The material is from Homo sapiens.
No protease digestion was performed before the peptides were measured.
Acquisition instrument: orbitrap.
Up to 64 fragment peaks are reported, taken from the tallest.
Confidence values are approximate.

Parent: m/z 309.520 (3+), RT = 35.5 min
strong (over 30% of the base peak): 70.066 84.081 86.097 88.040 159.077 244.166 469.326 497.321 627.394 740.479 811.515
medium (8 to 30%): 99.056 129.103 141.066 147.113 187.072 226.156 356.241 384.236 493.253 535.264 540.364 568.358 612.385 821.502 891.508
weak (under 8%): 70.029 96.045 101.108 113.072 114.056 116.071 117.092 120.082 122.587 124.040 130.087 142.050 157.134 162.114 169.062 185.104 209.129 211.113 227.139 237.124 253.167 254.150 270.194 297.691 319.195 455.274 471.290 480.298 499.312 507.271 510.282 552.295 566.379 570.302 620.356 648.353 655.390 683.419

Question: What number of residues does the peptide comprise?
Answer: 9 amino acid residues.

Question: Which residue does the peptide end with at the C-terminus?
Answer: Lysine (K)

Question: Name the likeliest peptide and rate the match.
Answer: DAIRGGLPK (firm)

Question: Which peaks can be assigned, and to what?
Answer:
  70.066 immonium P
  84.081 immonium K-NH3
  86.097 immonium L/I
  88.040 a1
  101.108 immonium K
  122.587 y2++
  129.103 y1-H2O
  130.087 y1-NH3
  147.113 y1
  159.077 a2
  169.062 b2-H2O
  187.072 b2
  226.156 y2-H2O
  227.139 y2-NH3
  244.166 y2
  270.194 internal IR
  384.236 internal IRGG
  471.290 y5
  552.295 b6-H2O
  570.302 b6
  627.394 y6
  740.479 y7
  811.515 y8